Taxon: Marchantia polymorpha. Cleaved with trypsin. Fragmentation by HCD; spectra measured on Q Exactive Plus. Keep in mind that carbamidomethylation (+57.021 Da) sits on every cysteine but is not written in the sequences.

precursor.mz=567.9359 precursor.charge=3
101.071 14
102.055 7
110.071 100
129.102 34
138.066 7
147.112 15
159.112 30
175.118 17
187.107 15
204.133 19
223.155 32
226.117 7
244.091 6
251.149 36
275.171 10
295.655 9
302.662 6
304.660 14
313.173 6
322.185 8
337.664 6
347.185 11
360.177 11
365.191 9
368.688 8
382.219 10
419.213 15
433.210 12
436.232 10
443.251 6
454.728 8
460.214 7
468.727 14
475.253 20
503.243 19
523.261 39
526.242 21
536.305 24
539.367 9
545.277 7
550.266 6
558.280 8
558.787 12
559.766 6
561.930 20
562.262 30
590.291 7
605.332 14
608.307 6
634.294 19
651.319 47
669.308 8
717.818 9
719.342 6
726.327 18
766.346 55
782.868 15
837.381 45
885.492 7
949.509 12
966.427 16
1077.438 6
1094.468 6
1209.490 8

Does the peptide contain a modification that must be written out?
No.

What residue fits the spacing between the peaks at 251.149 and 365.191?
The gap comes to 114.042. The residue that fits is asparagine (N), residue mass 114.043.

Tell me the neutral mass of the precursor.
With 1.00728 as the proton mass, (m/z − 1.00728) × 3 = 1700.786 Da.

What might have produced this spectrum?
HLNKDQEADQSNFR 0.99

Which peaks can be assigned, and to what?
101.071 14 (imm Q)
102.055 7 (imm E)
110.071 100 (imm H)
129.102 34 (unknown)
138.066 7 (unknown)
147.112 15 (unknown)
159.112 30 (unknown)
175.118 17 (y_1)
187.107 15 (unknown)
204.133 19 (unknown)
223.155 32 (a_2)
226.117 7 (unknown)
244.091 6 (int. DQ)
251.149 36 (b_2)
275.171 10 (unknown)
295.655 9 (b_5-H2O++)
302.662 6 (unknown)
304.660 14 (b_5++)
313.173 6 (unknown)
322.185 8 (y_2)
337.664 6 (unknown)
347.185 11 (b_3-H2O)
360.177 11 (b_6-NH3++)
365.191 9 (b_3)
368.688 8 (b_6++)
382.219 10 (unknown)
419.213 15 (unknown)
433.210 12 (b_7++)
436.232 10 (y_3)
443.251 6 (unknown)
454.728 8 (unknown)
460.214 7 (b_8-NH3++)
468.727 14 (b_8++)
475.253 20 (unknown)
503.243 19 (unknown)
523.261 39 (y_4)
526.242 21 (b_9++)
536.305 24 (unknown)
539.367 9 (unknown)
545.277 7 (unknown)
550.266 6 (unknown)
558.280 8 (unknown)
558.787 12 (unknown)
559.766 6 (unknown)
561.930 20 (parent-H2O+++)
562.262 30 (parent-NH3+++)
590.291 7 (unknown)
605.332 14 (unknown)
608.307 6 (b_5)
634.294 19 (y_5-NH3)
651.319 47 (y_5)
669.308 8 (y_11++)
717.818 9 (y_12-NH3++)
719.342 6 (b_6-NH3)
726.327 18 (y_12++)
766.346 55 (y_6)
782.868 15 (y_13++)
837.381 45 (y_7)
885.492 7 (unknown)
949.509 12 (unknown)
966.427 16 (y_8)
1077.438 6 (unknown)
1094.468 6 (unknown)
1209.490 8 (unknown)

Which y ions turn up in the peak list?
y1, y2, y3, y4, y5, y6, y7, y8, y11, y12 and y13.

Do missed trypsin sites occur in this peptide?
1 altogether: after K4.